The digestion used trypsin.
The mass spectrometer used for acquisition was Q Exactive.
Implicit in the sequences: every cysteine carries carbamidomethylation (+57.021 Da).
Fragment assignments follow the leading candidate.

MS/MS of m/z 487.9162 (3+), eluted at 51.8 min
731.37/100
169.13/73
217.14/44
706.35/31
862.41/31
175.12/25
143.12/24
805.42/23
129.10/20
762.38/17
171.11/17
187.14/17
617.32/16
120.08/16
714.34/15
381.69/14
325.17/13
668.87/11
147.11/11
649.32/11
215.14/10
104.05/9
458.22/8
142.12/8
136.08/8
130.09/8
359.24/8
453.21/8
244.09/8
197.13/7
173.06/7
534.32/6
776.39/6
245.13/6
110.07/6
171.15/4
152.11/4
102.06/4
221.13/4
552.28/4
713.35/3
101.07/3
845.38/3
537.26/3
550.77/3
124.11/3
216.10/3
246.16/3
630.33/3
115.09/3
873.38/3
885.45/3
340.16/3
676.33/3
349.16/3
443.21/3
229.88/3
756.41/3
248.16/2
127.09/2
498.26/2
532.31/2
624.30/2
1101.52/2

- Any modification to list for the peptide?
  No modifications to list.

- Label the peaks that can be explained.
  Q immonium	101.07
E immonium	102.06
H immonium	110.07
F immonium	120.08
y1-H2O	129.10
y1-NH3	130.09
y1	147.11
a2	187.14
b2-H2O	197.13
b2	215.14
y2	248.16
y9-H2O^2	498.26
y5	532.31
y10^2	550.77
y11^2	624.30
b12-H2O^2	649.32
b6	706.35
parent^2	731.37
y7	756.41
y8	885.45

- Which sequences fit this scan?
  {"LTFSQESHGNLTK": "firm"}

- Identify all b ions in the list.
  b2 and b6.

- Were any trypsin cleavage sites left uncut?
  None present.

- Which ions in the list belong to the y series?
  y1, y2, y5, y7, y8, y10 and y11.